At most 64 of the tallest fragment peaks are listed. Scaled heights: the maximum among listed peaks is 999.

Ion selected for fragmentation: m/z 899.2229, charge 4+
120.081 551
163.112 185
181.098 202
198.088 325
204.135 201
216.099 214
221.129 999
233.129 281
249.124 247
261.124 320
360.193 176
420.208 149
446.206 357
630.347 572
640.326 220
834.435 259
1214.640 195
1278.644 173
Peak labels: 204.135 (y2 +GK), 420.208 (y4 +SE), 630.347 (y6 +PL), 834.435 (y8 +GF), 1278.644 (y12), 249.124 (b2 +TF), 1214.640 (y12-CH4SO), 446.206 (b4-H2O), 221.129 (a2), 198.088 (int. NT-H2O), 216.099 (int. NT), 233.129 (int. PY-CO), 261.124 (int. PY), 360.193 (int. VPY), 120.081 (imm. F)
Match: TFNTVPYVVGLNKHEFGWILPTVM[+15.9949]GFPLSEGK
Estimated probability: 0.60

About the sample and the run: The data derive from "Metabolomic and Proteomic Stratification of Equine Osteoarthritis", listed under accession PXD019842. Species of origin: Equus caballus. Sample details: material: synovial fluid; extract: native (no depletion). Enzymatic digestion was performed using trypsin. The spectra were recorded on Q Exactive.